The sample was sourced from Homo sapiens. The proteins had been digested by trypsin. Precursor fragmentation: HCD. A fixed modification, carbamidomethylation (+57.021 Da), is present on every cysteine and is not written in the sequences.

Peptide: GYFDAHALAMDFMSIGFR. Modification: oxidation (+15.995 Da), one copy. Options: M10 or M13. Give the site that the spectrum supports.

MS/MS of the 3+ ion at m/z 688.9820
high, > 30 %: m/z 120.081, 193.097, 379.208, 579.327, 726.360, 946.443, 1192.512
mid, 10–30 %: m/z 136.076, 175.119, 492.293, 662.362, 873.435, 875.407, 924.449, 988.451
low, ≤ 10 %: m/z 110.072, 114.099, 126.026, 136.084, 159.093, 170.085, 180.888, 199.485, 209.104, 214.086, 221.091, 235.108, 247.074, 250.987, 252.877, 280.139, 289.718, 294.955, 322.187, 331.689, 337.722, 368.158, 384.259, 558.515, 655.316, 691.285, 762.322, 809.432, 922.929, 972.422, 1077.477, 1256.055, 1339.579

On the basis of y6 at 726.360, y8 at 988.451 and b11 at 1192.512, the site that fits is M13, not M10. The modification is placed on M13, which gives GYFDAHALAMDFM[Oxidation]SIGFR.

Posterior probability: 99%
Interpreted peaks: 579.327 is y5, 120.081 is imm. F, 193.097 is a2, 379.208 is y3, 726.360 is y6, 1192.512 is b11, 946.443 is b9, 136.076 is imm. Y, 988.451 is y8, 662.362 is y6-CH4SO, 875.407 is b8, 492.293 is y4, 175.119 is y1, 873.435 is y7, 762.322 is b7, 1077.477 is b10, 322.187 is y2, 922.929 is y16++, 1339.579 is b12, 247.074 is int. MD, 221.091 is b2, 809.432 is y7-CH4SO, 691.285 is b6, 280.139 is int. AHA, 209.104 is int. AH, 368.158 is b3, 110.072 is imm. H